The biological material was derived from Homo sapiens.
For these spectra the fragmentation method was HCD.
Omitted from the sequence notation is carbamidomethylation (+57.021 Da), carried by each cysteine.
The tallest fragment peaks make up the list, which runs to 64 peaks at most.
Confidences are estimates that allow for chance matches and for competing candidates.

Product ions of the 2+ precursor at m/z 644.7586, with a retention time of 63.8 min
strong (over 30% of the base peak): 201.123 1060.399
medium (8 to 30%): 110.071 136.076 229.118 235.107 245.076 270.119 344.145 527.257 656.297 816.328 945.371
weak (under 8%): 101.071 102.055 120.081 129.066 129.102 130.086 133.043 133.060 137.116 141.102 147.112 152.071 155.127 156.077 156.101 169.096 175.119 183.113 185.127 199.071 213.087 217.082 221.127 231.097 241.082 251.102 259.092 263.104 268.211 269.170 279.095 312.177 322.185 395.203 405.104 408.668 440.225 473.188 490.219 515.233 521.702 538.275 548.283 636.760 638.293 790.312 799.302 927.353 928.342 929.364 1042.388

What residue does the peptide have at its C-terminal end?
That is asparagine (N).

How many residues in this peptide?
11 residues.

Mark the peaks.
y1 +N 133.060 | y2 +H 270.119 | y4 +GI 440.225 | y5 +S 527.257 | y6 +E 656.297 | y7 +C 816.328 | y7^2+ 408.668 | y8 +E 945.371 | y9 +D 1060.399 | b2 +DI 229.118 | b3 +D 344.145 | b4 +E 473.188 | y6-H2O 638.293 | y7-NH3 799.302 | y8-H2O 927.353 | y8-NH3 928.342 | y9-H2O 1042.388 | y9-H2O^2+ 521.702 | a2 201.123 | internal ES-H2O 199.071 | internal ES 217.082 | internal DE 245.076 | internal SGIH 395.203 | internal DEC 405.104 | imm. E 102.055 | imm. H 110.071 | imm. C(cam) 133.043

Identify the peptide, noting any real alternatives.
DIDECESGIHN
Estimated confidence: 0.99

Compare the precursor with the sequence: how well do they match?
The error is -0.9 ppm, given a calculated m/z of 644.7591.

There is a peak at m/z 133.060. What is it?
mz=133.060; ion=y1; description=the last residue (N), charge 1+

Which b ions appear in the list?
b2, b3 and b4.